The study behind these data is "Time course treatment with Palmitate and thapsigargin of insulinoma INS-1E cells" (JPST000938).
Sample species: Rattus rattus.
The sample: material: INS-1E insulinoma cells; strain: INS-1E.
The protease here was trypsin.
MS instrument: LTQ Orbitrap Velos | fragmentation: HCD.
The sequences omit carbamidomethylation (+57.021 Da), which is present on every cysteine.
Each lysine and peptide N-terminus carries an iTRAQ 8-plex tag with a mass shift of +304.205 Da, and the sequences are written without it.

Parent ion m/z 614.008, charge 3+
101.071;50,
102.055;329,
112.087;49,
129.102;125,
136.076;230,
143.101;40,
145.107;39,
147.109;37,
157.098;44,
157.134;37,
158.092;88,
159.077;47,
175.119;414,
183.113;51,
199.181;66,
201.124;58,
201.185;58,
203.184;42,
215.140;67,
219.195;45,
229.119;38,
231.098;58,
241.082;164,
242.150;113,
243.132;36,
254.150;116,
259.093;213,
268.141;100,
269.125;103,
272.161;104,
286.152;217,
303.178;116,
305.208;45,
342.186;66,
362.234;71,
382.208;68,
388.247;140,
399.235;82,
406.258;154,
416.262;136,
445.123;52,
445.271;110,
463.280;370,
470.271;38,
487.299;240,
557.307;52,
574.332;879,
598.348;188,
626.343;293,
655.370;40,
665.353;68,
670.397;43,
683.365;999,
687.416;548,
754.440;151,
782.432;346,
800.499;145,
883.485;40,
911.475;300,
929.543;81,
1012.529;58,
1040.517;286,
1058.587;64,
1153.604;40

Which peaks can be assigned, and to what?
Imm-Q 101.07
Imm-E 102.06
Imm-R-NH3 112.09
int GV-CO 129.10
Imm-Y 136.08
int GV 157.10
y1-NH3 158.09
int SA 159.08
y1 175.12
int IS-H2O 183.11
int IS 201.12
int EL-CO 215.14
int VE 229.12
int EE-CO 231.10
int EE-H2O 241.08
int LQ 242.15
int EL 243.13
int ISA-H2O 254.15
int EE 259.09
int ISA 272.16
y2-NH3 286.15
y2 303.18
intact tag 305.21
y3-NH3 399.24
b1 406.26
y3 416.26
b2-H2O 445.27
b2 463.28
y4-NH3 470.27
y4 487.30
y5-NH3 557.31
y5 574.33
a3 598.35
b3 626.34
a4 655.37
b4-H2O 665.35
b4 683.37
y6 687.42
a5 754.44
b5 782.43
y7 800.50
a6 883.49
b6 911.48
y8 929.54
a7 1012.53
b7 1040.52
y9 1058.59
b8 1153.60

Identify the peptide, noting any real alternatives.
  TGYGVEELISALQR: almost certain

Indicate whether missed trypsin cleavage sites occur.
Count: 0.

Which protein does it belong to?
MMR_HSR1 domain containing protein RGD1359460, isoform CRA_a (Noa1, A6JCV1, Rattus norvegicus), residues 322 to 335 (not unique: other genes encoding it, 1).

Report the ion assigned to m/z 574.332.
Identity of m/z 574.332: y5 - the last 5 residues (SALQR), charge 1+.